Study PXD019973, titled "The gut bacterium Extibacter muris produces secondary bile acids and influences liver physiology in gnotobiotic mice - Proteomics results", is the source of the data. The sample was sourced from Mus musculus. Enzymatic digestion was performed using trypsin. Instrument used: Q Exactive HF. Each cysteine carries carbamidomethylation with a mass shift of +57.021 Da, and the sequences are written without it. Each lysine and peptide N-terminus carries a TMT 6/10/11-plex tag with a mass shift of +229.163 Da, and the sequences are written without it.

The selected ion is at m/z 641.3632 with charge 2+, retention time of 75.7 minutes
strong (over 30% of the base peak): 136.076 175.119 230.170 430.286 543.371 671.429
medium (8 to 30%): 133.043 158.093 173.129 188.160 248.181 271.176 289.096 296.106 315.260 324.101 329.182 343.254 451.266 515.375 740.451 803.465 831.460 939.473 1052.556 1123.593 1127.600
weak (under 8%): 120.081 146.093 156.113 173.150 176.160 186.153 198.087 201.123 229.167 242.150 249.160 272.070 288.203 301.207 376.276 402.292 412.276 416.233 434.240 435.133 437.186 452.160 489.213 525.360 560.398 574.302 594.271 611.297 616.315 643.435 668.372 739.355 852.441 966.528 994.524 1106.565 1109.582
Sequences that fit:
  LSIQCYLR, probability 0.99
PTMs: only the fixed ones; Chemical formula: C54[13C]4H97N14[15N]O15S; Mass error: +0.4 ppm; Backbone bonds with an ion: 7 of 7; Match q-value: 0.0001; Precursor neutral mass: 1280.712 Da
Explained peaks: imm. C(cam) 133.043, imm. Y 136.076, y1-NH3 158.093, int(SI-CO) 173.129, y1 175.119, int(SI) 201.123, whole tag 230.170, int(IQ) 242.150, y2-NH3 271.176, y2 288.203, int(QC) 289.096, int(CY-CO) 296.106, a1 315.260, int(CY) 324.101, int(SIQ) 329.182, b1 343.254, a2 402.292, b2-H2O 412.276, b2 430.286, y3-NH3 434.240, int(CYL) 437.186, y3 451.266, int(QCY) 452.160, int(SIQC) 489.213, a3 515.375, b3-H2O 525.360, b3 543.371, y4-NH3 594.271, y4 611.297, a4 643.435, b4 671.429, y5 739.355, a5 803.465, b5 831.460, y6 852.441, y7 939.473, a6 966.528, b6 994.524